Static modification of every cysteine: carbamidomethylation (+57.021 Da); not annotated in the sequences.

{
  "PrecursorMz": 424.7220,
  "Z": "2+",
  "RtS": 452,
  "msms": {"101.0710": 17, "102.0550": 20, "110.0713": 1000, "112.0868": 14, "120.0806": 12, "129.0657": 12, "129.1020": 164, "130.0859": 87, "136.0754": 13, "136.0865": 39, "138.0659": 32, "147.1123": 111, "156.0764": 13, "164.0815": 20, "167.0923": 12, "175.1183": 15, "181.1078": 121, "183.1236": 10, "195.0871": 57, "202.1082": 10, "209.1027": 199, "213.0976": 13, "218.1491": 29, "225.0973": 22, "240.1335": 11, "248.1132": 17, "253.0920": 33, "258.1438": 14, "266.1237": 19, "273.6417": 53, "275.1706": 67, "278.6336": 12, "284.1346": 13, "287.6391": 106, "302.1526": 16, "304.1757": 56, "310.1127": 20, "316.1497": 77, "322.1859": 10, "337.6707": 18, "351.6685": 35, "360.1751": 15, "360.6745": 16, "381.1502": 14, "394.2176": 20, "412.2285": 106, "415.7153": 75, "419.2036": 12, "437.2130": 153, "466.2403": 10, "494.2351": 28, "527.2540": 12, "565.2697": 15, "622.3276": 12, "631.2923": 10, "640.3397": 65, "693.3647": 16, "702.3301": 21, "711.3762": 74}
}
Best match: HALDHGAK
Confidence: 99%
Mods: none
Explained intensity: 87%
Cleavages seen: 7 of 7
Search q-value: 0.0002
Observed mass: 847.429 Da
Residues the ladder does not order: none
Ion assignments: 110.0713 immonium H, 209.1027 b(2), 129.1020 y(1)-H2O, 437.2130 b(4), 181.1078 a(2), 147.1123 y(1), 287.6391 b(5)++, 412.2285 y(4), 130.0859 y(1)-NH3, 316.1497 b(6)++, 415.7153 parent-H2O++, 711.3762 y(7), 275.1706 y(3), 640.3397 y(6), 195.0871 int HG, 304.1757 b(3)-H2O, 351.6685 b(7)++, 253.0920 int DH, 218.1491 y(2), 225.0973 int DH-CO, 702.3301 b(7), 310.1127 int DHG, 394.2176 y(4)-H2O, 266.1237 int HGA, 101.0710 int GA-CO, 693.3647 y(7)-H2O, 381.1502 int DHGA, 258.1438 y(3)-NH3, 622.3276 y(6)-H2O, 278.6336 b(5)-H2O++, 419.2036 b(4)-H2O, 129.0657 int GA, 527.2540 y(5), 167.0923 int HG-CO, 631.2923 b(6), 322.1859 b(3)

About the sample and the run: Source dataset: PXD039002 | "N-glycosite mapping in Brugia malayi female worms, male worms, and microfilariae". Sample organism: Brugia malayi. Sample conditions: material: whole worms; time: adult male; treatment: PNGase F deglycosylation in 18O water; extract: total tryptic peptides (no enrichment). The peptides result from digestion with trypsin. Mass spectrometer: Q Exactive.